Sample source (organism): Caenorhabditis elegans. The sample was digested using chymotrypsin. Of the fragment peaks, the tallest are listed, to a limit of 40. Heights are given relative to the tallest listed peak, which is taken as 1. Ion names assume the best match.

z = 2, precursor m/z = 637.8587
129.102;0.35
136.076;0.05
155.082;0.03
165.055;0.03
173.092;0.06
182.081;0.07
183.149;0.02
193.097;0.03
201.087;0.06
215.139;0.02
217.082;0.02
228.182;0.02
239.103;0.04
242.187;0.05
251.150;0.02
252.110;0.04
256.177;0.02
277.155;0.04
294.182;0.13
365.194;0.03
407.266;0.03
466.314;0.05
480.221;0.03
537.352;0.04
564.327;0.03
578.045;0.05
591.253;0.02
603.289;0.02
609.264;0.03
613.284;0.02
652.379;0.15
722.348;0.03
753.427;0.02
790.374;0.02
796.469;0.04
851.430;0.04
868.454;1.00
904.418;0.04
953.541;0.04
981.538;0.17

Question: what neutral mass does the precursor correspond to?
The value is 1273.703 Da, the product of (m/z − 1.00728) and 2.

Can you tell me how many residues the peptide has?
Peptide length = 11 residues.

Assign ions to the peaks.
y2 = 294.182 | y3 = 407.266 | b2 = 256.177 | b4 = 466.314 | b5 = 537.352 | b6 = 652.379 | b7 = 753.427 | b8 = 868.454 | b9 = 981.538 | y2-NH3 = 277.155 | b8-NH3 = 851.430 | a2 = 228.182 | a9 = 953.541 | internal DT = 217.082 | internal IK = 242.187 | internal PIADTD = 613.284

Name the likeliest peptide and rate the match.
RVPIADTDIKF (confident, 99%)

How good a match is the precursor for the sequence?
Calc. m/z 637.8588, error -0.1 ppm.